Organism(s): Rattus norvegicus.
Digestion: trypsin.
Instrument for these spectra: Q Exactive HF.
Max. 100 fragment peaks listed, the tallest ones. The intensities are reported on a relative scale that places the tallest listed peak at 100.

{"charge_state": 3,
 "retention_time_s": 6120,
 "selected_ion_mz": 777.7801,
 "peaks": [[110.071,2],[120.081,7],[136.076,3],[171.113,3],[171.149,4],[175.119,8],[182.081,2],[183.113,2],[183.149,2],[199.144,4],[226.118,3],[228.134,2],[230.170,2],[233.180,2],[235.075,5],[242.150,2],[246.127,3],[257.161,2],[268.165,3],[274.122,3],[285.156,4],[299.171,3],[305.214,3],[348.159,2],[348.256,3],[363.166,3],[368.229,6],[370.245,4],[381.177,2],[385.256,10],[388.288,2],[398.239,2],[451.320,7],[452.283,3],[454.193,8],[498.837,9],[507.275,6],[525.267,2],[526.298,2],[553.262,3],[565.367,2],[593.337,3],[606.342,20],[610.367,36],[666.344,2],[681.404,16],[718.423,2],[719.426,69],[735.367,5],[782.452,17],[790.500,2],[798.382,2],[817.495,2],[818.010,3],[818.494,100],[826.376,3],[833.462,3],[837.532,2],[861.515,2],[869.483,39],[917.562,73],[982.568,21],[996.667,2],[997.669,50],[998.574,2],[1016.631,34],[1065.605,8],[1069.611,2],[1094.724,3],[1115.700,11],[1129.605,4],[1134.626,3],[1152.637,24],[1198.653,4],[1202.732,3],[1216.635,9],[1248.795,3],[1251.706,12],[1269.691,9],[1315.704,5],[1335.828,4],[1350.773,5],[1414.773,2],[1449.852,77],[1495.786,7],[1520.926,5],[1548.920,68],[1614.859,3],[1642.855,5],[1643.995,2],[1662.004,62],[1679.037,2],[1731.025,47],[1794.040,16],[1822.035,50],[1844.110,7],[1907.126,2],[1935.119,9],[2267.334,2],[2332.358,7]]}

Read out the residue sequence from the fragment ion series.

The precursor, m/z 777.7801 with charge state 3+, has neutral mass 2330.318 Da.

y ladder (C-terminus first), start = water + proton (19.018):
y1 175.119: +156.101 = R
y3 385.256: +210.137 = perhaps L/I + P (order unknown)
y5 610.367: +225.111 = perhaps P + Q (order unknown)
y6 681.404: +71.037 = A
y7 782.452: +101.048 = T
y8 869.483: +87.031 = S
y9 982.568: +113.085 = L/I
y10 1129.605: +147.037 = M(+15.99)
y11 1216.635: +87.030 = S
y12 1315.704: +99.069 = V
y13 1414.773: +99.069 = V
Whole peptide (MH+) minus the last y ion: 916.55 = an open gap

b ladder from the N-terminus, baseline proton = 1.007:
b2 507.275: +506.268 = perhaps A + M, or D + S, after taking off the terminal +304.21 (order unknown)
b3 606.342: +99.067 = V
b4 719.426: +113.084 = L/I
b5 818.494: +99.068 = V
b6 917.562: +99.068 = V
b7 1016.631: +99.069 = V
b8 1115.700: +99.069 = V
b9 1202.732: +87.032 = S

Sequence with mass gaps: <506.268>VLVVVVSM(+15.99)LSTA<225.111><210.137>R. I and L are not distinguished.

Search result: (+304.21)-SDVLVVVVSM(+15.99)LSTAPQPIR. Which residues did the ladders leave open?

Gap 506.268 -> (+304.21)-SD (506.266)
Gap 225.111 -> PQ (225.111)
Gap 210.137 -> PI (210.137)
The whole peptide comes to 2330.320 Da, against 2330.318 measured.

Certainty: almost certain
Fragment matches:
171.149: int(VV-CO)
175.119: y1
199.144: int(VV)
226.118: int(PQ)
235.075: int(SM(+15.99))
257.161: y4 2+
305.214: intact tag
348.159: int(SM(+15.99)L)
368.229: y3-NH3
385.256: y3
507.275: b2
593.337: y5-NH3
606.342: b3
610.367: y5
681.404: y6
719.426: b4
782.452: y7
790.500: a5
818.494: b5
869.483: y8
917.562: b6
982.568: y9
1016.631: b7
1065.605: y10-CH4SO
1115.700: b8
1129.605: y10
1152.637: y11-CH4SO
1202.732: b9
1216.635: y11
1251.706: y12-CH4SO
1315.704: y12
1350.773: y13-CH4SO
1414.773: y13
1449.852: y14-CH4SO
1548.920: y15-CH4SO
1662.004: y16-CH4SO